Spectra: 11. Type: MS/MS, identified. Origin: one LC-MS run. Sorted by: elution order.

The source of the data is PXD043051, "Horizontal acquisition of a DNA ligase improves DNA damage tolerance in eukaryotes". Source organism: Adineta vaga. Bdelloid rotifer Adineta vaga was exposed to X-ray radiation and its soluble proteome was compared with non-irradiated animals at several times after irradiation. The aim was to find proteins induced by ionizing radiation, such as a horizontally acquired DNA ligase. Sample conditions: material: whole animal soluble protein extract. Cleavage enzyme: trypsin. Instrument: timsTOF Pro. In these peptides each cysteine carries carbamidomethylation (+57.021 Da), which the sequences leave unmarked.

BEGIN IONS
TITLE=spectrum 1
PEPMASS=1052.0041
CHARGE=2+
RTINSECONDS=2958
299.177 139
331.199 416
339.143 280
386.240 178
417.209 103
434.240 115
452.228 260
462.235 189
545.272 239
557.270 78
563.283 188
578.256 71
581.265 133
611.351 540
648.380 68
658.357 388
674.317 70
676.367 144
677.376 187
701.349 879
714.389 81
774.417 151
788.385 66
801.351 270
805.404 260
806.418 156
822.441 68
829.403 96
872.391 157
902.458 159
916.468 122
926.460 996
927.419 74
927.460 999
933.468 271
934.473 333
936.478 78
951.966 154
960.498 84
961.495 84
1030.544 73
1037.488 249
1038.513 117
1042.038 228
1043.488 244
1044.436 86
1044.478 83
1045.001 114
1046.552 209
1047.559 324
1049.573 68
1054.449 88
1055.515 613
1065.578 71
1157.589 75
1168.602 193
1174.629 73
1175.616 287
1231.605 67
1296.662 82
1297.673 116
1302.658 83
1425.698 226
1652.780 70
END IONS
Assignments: 339.143 b3; 386.240 y4; 452.228 b4; 581.265 b5; 611.351 y6; 774.417 y7; 801.351 b7; 872.391 b8; 960.498 y8; 961.495 y8 M+1; 1043.488 precursor-NH3++; 1044.436 b10; 1231.605 y11; 1302.658 y12
Top candidate: SNHIEGYAGDVWYPQPAAK
Estimated confidence: 99%
Intensity explained: 20%
Cleavages seen: 10 of 18
Observed mass: 2101.994 Da
Order taken from the database: S1-H3, G6-Y7, G9-D10, P14-Q15, P16-K19
Apparently also in the isolation window: IGQYTIEQIQPQPDGTPSK, charge 2, m/z 1050.53; its peaks: 331.199 y3; 462.235 b4; 563.283 b5; 676.367 b6; 701.349 y7; 805.404 b7; 829.403 y8; 926.460 y9; 933.468 b8; 1046.552 b9

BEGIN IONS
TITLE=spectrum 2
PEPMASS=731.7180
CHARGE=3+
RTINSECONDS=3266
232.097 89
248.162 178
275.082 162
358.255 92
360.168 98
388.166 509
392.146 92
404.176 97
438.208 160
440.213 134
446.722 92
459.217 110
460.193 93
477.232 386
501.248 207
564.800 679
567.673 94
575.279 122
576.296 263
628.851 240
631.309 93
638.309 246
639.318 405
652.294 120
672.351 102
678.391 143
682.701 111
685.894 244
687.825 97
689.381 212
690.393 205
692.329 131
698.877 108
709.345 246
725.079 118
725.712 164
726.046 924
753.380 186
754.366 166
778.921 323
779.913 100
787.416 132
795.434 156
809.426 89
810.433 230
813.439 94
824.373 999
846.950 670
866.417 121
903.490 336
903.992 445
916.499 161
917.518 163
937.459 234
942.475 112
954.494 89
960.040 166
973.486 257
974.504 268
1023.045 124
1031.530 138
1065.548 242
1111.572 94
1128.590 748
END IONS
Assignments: 248.162 y2; 275.082 b2; 360.168 a3; 388.166 b3; 404.176 b7-NH3++; 440.213 int(PDNI); 459.217 y4-H2O; 477.232 y4; 501.248 b4; 564.800 y10++; 576.296 y5; 628.851 y11++; 638.309 b5; 639.318 b11++; 672.351 y6-NH3; 687.825 b12-NH3++; 689.381 y6; 692.329 b6-NH3; 709.345 b6; 725.712 precursor-H2O+++; 726.046 precursor-NH3+++; 809.426 b14++; 824.373 b7; 846.950 y15++; 903.490 y16++; 903.992 y16++ M+1; 916.499 y8; 937.459 b8; 960.040 y17++; 973.486 b17++; 1031.530 y9; 1065.548 b9; 1111.572 y10-NH3; 1128.590 y10
Top candidate: CNILHADIKPDNILVNDTK
Estimated confidence: 99%
Intensity explained: 71%
Cleavages seen: 14 of 18
Observed mass: 2192.132 Da
Order taken from the database: C1-N2, N12-I13, N16-D17, T18-K19

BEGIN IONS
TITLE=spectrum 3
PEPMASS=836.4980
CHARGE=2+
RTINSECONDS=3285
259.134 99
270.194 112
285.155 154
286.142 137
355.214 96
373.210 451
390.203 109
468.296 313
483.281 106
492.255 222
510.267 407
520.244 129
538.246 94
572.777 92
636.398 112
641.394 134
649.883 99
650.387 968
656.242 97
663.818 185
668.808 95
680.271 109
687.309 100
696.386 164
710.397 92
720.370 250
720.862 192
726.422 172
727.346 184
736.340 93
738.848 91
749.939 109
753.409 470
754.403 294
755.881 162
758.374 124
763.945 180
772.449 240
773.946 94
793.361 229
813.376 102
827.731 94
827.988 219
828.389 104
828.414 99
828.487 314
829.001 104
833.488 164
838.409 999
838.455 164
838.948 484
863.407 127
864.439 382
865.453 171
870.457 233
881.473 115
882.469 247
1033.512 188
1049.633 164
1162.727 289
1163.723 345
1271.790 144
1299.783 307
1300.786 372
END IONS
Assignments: 270.194 b2; 373.210 y3; 492.255 y4-H2O; 510.267 y4; 641.394 b11-H2O++; 650.387 b11++; 726.422 b6; 827.988 precursor-NH3++; 828.487 precursor-NH3++ M+1; 833.488 y7; 1049.633 b9; 1162.727 b10; 1163.723 b10 M+1; 1271.790 a11; 1299.783 b11; 1300.786 b11 M+1
Top candidate: LREVVELPLLHPEK
Estimated confidence: 90%
Intensity explained: 35%
Cleavages seen: 6 of 13
Observed mass: 1670.981 Da
Order taken from the database: L1-R2, E3-E6, P8-L9, P12-K14

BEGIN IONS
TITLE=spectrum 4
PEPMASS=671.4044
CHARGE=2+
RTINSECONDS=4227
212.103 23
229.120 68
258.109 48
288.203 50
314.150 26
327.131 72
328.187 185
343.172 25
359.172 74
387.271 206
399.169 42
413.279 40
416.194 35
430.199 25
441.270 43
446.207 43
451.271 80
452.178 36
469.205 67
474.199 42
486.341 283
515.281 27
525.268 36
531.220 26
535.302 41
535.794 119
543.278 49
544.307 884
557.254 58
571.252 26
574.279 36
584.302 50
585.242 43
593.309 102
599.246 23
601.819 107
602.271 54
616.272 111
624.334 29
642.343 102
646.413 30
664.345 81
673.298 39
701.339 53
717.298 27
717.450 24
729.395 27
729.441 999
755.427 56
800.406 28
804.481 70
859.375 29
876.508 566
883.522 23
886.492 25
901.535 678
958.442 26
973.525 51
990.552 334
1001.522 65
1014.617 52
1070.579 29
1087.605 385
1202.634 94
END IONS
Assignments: 229.120 b2; 328.187 b3; 413.279 a4; 441.270 b4; 451.271 y9++; 646.413 y6; 717.450 y7; 804.481 y8; 883.522 y9-H2O; 901.535 y9; 1014.617 y10
Top candidate: IDVIPSASSLVIK
Estimated confidence: 99%
Intensity explained: 18%
Cleavages seen: 6 of 12
Observed mass: 1340.794 Da
Order taken from the database: I1-D2, S8-K13

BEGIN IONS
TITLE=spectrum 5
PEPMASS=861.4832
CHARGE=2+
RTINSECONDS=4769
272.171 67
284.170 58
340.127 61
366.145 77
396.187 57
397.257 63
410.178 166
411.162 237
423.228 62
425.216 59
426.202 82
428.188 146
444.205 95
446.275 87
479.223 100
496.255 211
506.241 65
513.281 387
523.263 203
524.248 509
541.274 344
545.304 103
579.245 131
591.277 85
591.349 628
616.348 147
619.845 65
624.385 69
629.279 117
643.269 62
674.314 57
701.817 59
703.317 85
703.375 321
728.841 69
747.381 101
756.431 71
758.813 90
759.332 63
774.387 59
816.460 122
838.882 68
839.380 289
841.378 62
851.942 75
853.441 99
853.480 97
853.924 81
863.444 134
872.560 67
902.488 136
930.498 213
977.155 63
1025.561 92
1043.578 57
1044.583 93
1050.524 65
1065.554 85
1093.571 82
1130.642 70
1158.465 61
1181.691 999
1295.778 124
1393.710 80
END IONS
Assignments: 340.127 b5-NH3; 410.178 b6-H2O; 411.162 b6-NH3; 423.228 int(LPPD); 428.188 b6; 446.275 y4; 513.281 a7; 523.263 b7-H2O; 524.248 b7-NH3; 541.274 b7; 591.349 y11++; 872.560 y8; 1050.524 b12; 1181.691 y11
Top candidate: AGNGGALPPDLSLITLGR
Estimated confidence: 90%
Intensity explained: 45%
Cleavages seen: 5 of 17
Observed mass: 1720.952 Da
Order taken from the database: A1-A6, P8-D10, L11-S12, T15-R18

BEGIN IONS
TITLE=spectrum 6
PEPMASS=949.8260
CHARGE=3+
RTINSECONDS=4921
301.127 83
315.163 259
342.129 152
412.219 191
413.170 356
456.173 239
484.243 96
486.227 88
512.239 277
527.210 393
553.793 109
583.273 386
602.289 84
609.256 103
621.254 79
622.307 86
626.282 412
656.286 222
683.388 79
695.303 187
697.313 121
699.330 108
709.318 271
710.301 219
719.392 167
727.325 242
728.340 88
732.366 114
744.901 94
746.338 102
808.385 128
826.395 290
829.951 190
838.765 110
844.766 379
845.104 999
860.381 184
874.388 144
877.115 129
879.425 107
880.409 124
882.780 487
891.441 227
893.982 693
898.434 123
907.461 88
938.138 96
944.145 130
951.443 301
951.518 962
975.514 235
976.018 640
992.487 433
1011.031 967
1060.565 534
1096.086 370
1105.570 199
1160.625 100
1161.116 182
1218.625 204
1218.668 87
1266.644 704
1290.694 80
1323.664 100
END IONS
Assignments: 315.163 b3; 342.129 int(PDE); 412.219 b4; 413.170 int(PDEA); 456.173 int(NPDE); 512.239 int(PDEAV); 583.273 int(PDEAVA); 656.286 b6; 699.330 a7; 709.318 b7-H2O; 710.301 b7-NH3; 719.392 y6; 727.325 b7; 744.901 y14++; 808.385 b8-H2O; 826.395 b8; 829.951 y16++; 844.766 y25+++; 845.104 y25+++ M+1; 879.425 b9-H2O; 880.409 b9-NH3; 882.780 y26+++; 891.441 y8; 893.982 y18++; 975.514 y19++; 976.018 y19++ M+1; 992.487 y9; 1011.031 y20++; 1060.565 y21++; 1096.086 y22++; 1105.570 y10; 1218.668 y11; 1266.644 y25++; 1323.664 y26++
Top candidate: SINPDEAVAYGAAVQAAILTGDKSEEVK via the M+1 peak
Estimated confidence: 90%
Intensity explained: 69%
Cleavages seen: 15 of 27
Observed mass: 2846.456 Da (M+1 peak)
Order taken from the database: S1-I2, D5-E6, G11-A12, A13-V14, Q15-A17, G21-D22, K23-K28

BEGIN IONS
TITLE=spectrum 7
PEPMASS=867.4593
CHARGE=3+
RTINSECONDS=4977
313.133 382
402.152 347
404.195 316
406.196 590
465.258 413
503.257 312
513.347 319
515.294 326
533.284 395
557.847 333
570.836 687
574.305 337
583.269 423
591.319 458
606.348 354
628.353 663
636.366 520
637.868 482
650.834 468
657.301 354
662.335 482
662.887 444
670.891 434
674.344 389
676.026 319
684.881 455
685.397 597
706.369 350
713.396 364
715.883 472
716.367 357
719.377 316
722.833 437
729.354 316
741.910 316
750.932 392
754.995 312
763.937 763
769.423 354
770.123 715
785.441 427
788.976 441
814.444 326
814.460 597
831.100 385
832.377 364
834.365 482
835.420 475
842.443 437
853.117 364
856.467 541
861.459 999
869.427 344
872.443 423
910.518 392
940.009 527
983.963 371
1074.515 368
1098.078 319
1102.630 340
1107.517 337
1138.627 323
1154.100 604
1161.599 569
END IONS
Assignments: 570.836 b11++; 628.353 b12++; 684.881 b13++; 706.369 y6-NH3; 713.396 b14++; 763.937 b15++; 814.444 b16++; 861.459 precursor-H2O+++; 872.443 y16++; 1074.515 y9; 1154.100 b22++
Top candidate: KKEDVGTVIGIDLGTTYSCVGIFK
Estimated confidence: 90%
Intensity explained: 22%
Cleavages seen: 8 of 23
Observed mass: 2599.356 Da
Order taken from the database: K1-V8, I9-I11, Y17-I22, F23-K24

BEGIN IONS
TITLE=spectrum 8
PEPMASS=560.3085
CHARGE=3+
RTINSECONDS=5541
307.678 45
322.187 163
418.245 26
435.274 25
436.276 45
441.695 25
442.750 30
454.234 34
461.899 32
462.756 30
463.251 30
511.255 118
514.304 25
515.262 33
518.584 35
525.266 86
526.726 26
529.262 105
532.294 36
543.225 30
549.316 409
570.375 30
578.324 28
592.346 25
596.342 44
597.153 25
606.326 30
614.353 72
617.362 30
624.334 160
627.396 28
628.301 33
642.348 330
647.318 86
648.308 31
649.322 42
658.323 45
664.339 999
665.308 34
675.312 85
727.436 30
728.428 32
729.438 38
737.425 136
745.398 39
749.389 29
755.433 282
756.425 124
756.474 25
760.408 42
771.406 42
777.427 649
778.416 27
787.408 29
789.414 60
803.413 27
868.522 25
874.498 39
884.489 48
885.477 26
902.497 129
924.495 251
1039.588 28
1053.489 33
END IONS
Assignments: 322.187 y2; 418.245 y3-NH3; 435.274 y3; 442.750 b8-H2O++; 454.234 y7-NH3++; 462.756 y7++; 511.255 b5-H2O; 529.262 b5; 532.294 y4-NH3; 549.316 y4; 614.353 a6; 624.334 b6-H2O; 642.348 b6; 647.318 y5-NH3; 664.339 y5; 727.436 a7; 737.425 b7-H2O; 755.433 b7; 760.408 y6-NH3; 777.427 y6; 884.489 b8-H2O; 885.477 b8-NH3; 902.497 b8; 924.495 y7
Top candidate: EGKDVLLFIDNIFR
Estimated confidence: 99%
Intensity explained: 73%
Cleavages seen: 8 of 13
Observed mass: 1677.904 Da
Order taken from the database: E1-V5, F13-R14

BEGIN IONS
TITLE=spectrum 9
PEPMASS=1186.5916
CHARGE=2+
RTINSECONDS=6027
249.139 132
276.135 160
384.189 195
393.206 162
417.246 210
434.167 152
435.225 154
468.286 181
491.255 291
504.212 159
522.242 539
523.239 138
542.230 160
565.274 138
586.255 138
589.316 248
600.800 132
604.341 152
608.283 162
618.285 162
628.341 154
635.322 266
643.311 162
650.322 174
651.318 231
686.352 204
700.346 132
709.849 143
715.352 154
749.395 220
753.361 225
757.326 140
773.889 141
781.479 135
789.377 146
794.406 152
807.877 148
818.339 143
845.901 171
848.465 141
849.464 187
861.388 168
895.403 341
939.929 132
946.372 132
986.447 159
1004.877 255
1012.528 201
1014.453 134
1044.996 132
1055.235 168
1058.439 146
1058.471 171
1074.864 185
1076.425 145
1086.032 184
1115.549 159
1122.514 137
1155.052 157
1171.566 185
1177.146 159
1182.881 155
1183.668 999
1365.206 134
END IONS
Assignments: 417.246 y3; 522.242 b4; 635.322 b5; 895.403 b7; 1058.471 b8; 1183.668 y11
Top candidate: NLYMIMEYMPGGDLITLLER
Estimated confidence: 90%
Intensity explained: 21%
Cleavages seen: 6 of 19
Observed mass: 2371.169 Da
Order taken from the database: N1-M4, M6-E7, P10-L17, L18-R20

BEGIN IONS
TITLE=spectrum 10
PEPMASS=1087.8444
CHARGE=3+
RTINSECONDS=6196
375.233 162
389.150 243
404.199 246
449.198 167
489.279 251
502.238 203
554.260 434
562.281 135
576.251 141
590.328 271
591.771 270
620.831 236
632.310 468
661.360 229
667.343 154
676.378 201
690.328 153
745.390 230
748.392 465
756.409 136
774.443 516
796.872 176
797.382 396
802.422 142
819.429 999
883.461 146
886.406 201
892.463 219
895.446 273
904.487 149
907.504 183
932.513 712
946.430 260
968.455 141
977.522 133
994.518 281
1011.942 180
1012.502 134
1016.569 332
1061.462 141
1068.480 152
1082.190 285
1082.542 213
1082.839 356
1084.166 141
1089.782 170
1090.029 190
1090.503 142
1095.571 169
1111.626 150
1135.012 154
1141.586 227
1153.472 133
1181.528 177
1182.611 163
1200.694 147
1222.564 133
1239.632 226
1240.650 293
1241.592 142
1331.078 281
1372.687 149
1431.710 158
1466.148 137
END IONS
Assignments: 375.233 y3; 489.279 y4; 590.328 y5; 620.831 b11++; 661.360 y6; 748.392 y7; 819.429 y8; 932.513 y9; 946.430 b17++; 1011.942 b18++; 1095.571 y10; 1182.611 y11; 1239.632 y12; 1240.650 b11
Top candidate: HDSSILDLVFIMDCTGSMGSYIASATNSIR
Estimated confidence: 90%
Intensity explained: 31%
Cleavages seen: 12 of 29
Observed mass: 3260.511 Da
Order taken from the database: H1-I11, M12-S17, S28-R30

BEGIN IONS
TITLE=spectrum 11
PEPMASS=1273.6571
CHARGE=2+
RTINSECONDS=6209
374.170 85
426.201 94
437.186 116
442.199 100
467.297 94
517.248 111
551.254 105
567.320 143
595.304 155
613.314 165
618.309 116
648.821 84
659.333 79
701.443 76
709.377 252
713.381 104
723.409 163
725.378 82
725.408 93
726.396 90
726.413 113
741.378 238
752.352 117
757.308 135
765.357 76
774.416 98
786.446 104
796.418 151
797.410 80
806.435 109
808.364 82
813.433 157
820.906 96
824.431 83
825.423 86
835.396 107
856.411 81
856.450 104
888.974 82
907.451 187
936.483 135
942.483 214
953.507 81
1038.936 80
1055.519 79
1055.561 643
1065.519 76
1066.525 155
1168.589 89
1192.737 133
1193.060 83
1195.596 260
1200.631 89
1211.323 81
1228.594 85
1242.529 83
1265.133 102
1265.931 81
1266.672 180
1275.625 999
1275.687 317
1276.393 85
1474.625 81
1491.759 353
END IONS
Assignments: 595.304 b5-H2O; 613.314 b5; 709.377 b6-NH3; 726.396 b6; 752.352 y6; 796.418 b7-NH3; 813.433 b7; 936.483 y8; 942.483 b8; 1055.561 b9; 1065.519 y9; 1200.631 y21-H2O++; 1265.133 precursor-NH3++; 1491.759 y13
Top candidate: QLLEELSELPVMVELASDFLDR
Estimated confidence: 90%
Intensity explained: 29%
Cleavages seen: 8 of 21
Observed mass: 2545.300 Da
Order taken from the database: Q1-E5, P10-V13, L15-A16, S17-R22